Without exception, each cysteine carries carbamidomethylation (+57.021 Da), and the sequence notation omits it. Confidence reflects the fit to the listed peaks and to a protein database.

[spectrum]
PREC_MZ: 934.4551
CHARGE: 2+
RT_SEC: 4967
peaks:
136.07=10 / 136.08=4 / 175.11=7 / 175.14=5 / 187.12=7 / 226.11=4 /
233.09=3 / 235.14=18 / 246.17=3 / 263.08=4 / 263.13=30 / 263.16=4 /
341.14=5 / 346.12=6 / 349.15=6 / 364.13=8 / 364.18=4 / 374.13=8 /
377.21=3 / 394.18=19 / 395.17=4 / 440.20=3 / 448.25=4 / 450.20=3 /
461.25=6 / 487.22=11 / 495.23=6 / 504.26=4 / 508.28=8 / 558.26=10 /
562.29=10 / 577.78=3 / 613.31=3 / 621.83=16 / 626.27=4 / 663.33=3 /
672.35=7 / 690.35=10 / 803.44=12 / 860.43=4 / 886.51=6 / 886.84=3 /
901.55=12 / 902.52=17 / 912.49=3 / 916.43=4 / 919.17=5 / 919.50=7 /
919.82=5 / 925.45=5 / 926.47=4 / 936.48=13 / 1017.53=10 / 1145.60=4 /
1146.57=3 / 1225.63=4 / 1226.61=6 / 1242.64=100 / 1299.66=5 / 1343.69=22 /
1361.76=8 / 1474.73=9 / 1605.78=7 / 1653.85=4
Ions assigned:
- 461.25: y4
- 562.29: y5
- 690.35: y6
- 803.44: y7
- 1017.53: y9
- 1145.60: y10
- 1242.64: y11
- 621.83: y11^2+
- 1343.69: y12
- 672.35: y12^2+
- 1474.73: y13
- 1605.78: y14
- 394.18: b3
- 626.27: b5
- 1225.63: y11-17
- 613.31: y11-17^2+
- 925.45: p-18^2+
Likeliest peptide: YVMMTPQDVLQTGTQR - 99%
Theoretical neutral mass: 1866.8968 Da
From protein: Upstream stimulatory factor 2 (USF2, Q15853)
Species: Homo sapiens
Measured neutral mass: 1866.896 Da
Residues whose order the peaks leave open: Y1-V2, D8-V9, G13-R16

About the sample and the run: The sample material stems from Homo sapiens. The peptide ions were fragmented by HCD.